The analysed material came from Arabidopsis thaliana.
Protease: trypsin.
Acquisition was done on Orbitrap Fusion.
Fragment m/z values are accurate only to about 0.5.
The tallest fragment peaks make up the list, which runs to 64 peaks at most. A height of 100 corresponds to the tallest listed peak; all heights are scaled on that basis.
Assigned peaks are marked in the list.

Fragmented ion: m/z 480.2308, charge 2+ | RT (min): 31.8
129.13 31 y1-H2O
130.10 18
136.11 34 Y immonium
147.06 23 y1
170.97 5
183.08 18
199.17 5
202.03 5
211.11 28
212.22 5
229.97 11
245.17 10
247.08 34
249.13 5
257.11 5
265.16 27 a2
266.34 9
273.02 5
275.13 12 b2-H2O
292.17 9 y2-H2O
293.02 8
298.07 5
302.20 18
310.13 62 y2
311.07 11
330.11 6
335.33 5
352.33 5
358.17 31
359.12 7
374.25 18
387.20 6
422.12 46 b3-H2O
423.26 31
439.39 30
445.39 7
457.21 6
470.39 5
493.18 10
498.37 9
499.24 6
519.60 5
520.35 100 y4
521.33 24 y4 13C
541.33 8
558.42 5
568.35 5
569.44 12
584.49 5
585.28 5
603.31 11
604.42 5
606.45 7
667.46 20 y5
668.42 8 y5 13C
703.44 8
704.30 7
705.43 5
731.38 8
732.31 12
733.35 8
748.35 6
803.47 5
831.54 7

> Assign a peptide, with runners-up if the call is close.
{"EYM[+15.9949]PLYK": "99%"}

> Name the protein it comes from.
Peroxisomal 2,4-dienoyl-CoA reductase [(3E)-enoyl-CoA-producing] (At3g12800, Q9LTV6), residues 223 to 229 (shared; other genes: 4).

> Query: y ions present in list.
y1, y2, y4 and y5.